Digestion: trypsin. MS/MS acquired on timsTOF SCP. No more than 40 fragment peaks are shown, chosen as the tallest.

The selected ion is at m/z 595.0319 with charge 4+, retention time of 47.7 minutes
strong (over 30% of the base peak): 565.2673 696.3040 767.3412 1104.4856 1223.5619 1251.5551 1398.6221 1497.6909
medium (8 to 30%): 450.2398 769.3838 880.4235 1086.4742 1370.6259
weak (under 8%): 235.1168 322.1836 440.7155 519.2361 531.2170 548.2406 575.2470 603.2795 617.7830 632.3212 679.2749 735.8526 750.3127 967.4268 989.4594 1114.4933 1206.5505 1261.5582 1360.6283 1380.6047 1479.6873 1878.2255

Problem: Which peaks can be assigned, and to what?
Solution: 235.1168: b2; 322.1836: y2; 440.7155: y7^2+; 450.2398: y3; 519.2361: b4; 548.2406: y4-17; 565.2673: y4; 632.3212: b5; 679.2749: y5-17; 696.3040: y5; 750.3127: y6-17; 767.3412: y6; 769.3838: b6; 880.4235: y7; 989.4594: b8; 1086.4742: b9-18; 1104.4856: b9; 1223.5619: a10; 1251.5551: b10; 1370.6259: y11-18; 1380.6047: b11-18; 1398.6221: b11; 1479.6873: b12-18; 1497.6909: b12

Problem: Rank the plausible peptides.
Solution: HPFHLHGYDFFVIAMDQFR
Estimated probability: 0.99

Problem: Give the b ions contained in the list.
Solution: b2, b4, b5, b6, b8, b9, b10, b11 and b12.

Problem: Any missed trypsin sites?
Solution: Zero.

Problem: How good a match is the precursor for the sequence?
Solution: Against the calculated m/z of 595.0388, the error is -11.7 ppm.